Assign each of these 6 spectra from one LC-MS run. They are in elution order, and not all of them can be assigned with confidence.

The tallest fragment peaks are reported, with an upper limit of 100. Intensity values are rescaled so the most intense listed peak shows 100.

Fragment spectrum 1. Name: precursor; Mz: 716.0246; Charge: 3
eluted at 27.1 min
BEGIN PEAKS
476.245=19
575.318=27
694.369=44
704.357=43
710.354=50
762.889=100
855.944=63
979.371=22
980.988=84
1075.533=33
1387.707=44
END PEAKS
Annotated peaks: 476.245 is y4; 575.318 is y5; 704.357 is y6; 1075.533 is y9; 1387.707 is y13; 694.369 is y13^2+; 762.889 is y14^2+; 855.944 is y16^2+; 980.988 is y18^2+; 710.354 is parent-NH3^3+
Plausible peptides: {"ANSYSVHGAALGEK(cam)EVEATR": "35%", "ANSYSVHGAALGE(cam)KEVEATR": "5%", "other": "60%"}
The peaks do not settle the modification site.

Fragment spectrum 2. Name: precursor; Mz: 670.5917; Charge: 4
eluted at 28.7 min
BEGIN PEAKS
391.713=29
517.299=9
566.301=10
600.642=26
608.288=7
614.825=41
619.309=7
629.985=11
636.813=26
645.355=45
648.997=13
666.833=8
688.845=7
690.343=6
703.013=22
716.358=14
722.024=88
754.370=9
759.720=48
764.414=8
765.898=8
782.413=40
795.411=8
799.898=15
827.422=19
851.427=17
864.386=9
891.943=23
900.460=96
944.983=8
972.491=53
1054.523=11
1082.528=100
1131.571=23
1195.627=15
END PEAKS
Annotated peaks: 517.299 is y5; 645.355 is y7; 782.413 is y8; 391.713 is y8^2+; 1131.571 is y11; 566.301 is y11^2+; 666.833 is y13^2+; 900.460 is y17^2+; 600.642 is y17^3+; 972.491 is y19^2+; 703.013 is y20^3+; 1082.528 is y21^2+; 722.024 is y21^3+; 759.720 is y22^3+; 764.414 is y8-H2O; 891.943 is y17-NH3^2+
Plausible peptides: {"VTTTIGYGSPNK(cam)ANSYSVHGAALGEK": "35%", "other": "65%"}

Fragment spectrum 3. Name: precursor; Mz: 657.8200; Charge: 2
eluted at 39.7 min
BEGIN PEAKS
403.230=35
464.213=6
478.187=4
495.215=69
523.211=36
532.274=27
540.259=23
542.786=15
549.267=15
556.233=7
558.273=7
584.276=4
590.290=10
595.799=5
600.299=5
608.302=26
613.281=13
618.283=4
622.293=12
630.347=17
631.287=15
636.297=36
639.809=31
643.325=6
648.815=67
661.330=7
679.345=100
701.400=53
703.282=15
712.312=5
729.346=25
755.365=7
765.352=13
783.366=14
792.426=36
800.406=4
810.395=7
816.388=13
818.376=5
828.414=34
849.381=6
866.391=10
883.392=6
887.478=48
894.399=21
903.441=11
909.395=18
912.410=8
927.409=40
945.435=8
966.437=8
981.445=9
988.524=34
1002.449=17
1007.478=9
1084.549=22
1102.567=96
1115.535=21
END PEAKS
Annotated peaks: 403.230 is y3; 532.274 is y4; 679.345 is y5; 792.426 is y6; 945.435 is y7; 1002.449 is y8; 1115.535 is y9; 558.273 is y9^2+; 622.293 is y10^2+; 523.211 is b5; 636.297 is b6; 783.366 is b7; 912.410 is b8; 661.330 is y5-H2O; 927.409 is y7-H2O; 464.213 is y7-H2O^2+; 549.267 is y9-H2O^2+; 618.283 is b6-H2O; 765.352 is b7-H2O; 894.399 is b8-H2O; 1007.478 is b9-H2O; 495.215 is a5; 608.302 is a6; 755.365 is a7; 648.815 is parent-H2O^2+
Plausible peptides: {"AQLGEIFELDR plus an aluminium ion in place of three protons (+23.958 Da), site not determined": "90%"}
Protein: Photosystem II CP47 reaction center protein (psbB, P56777)
Residues: 424-434

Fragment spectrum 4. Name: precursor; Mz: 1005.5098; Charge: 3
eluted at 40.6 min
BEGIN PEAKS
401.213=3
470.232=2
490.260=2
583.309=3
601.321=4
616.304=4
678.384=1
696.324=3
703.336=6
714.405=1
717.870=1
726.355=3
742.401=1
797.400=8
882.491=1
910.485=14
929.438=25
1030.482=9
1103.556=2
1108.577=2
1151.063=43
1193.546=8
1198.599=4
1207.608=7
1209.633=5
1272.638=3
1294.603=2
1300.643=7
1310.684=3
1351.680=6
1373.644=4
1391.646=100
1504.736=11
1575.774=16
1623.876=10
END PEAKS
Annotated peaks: 616.304 is y6; 703.336 is y7; 929.438 is y9; 1030.482 is y10; 1193.546 is y11; 1294.603 is y12; 1391.646 is y13; 696.324 is y13^2+; 1504.736 is y14; 1575.774 is y15; 1151.063 is y21^2+; 1207.608 is y22^2+; 1300.643 is y24^2+; 601.321 is b6; 714.405 is b7; 882.491 is b9; 1623.876 is b15; 1373.644 is y13-H2O; 1198.599 is y22-H2O^2+; 583.309 is b6-H2O; 726.355 is int PAGWEK(cam)
Plausible peptides: {"SIITGELPAGWEK(cam)ALPTYTPESPGDATR": "35%", "SIITGELPAGWE(cam)KALPTYTPESPGDATR": "5%", "other": "60%"}
The peaks do not settle the modification site.

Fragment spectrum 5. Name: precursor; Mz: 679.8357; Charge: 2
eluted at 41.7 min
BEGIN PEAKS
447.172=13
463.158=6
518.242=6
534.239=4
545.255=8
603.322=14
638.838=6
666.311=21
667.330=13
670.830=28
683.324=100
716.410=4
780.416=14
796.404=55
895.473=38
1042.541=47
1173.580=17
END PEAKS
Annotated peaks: 683.324 is y5; 796.404 is y6; 895.473 is y7; 1042.541 is y8; 1173.580 is y9; 447.172 is b4-NH3; 545.255 is b5-H2O; 670.830 is parent-H2O^2+
Plausible peptides: {"QGMFVIP(ox)FM(ox)TR": "70%", "other": "30%"}

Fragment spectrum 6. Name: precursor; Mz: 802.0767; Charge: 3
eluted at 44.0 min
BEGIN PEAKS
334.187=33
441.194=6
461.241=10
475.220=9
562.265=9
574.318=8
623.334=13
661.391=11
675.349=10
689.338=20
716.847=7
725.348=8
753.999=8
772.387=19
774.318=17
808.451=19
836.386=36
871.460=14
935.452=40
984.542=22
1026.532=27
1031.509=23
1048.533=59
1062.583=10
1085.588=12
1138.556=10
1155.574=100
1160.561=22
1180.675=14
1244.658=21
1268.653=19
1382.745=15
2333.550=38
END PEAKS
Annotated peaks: 461.241 is y4; 574.318 is y5; 689.338 is y6; 836.386 is y7; 935.452 is y8; 1048.533 is y9; 1244.658 is y11; 562.265 is b6; 675.349 is b7; 1031.509 is b10; 1160.561 is b11; 772.387 is y7-CH4SO; 984.542 is y9-CH4SO; 475.220 is int LVM(ox)D
Plausible peptides: {"AAGATW(kyn)IQLDEPVLVM(ox)DLEGQK": "35%", "other": "65%"}

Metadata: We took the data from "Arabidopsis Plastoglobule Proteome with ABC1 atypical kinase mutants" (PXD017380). Origin (species): Arabidopsis thaliana. The study asks how loss of ABC1 atypical kinases changes the protein composition of chloroplast plastoglobules and thylakoids in Arabidopsis. Wild type and null mutants abc1k1, abc1k3 and abc1k6 were grown on soil, and plastoglobule and thylakoid proteins were separated on two gels (biological replicates). Each lane was cut into gel slices and analysed by label-free LC-MS/MS. Sample details: strain: Col-0; time: 2.5 weeks growth; medium: soil, 16 hour photoperiod. The enzyme used for digestion was trypsin. Instrument used: Q Exactive.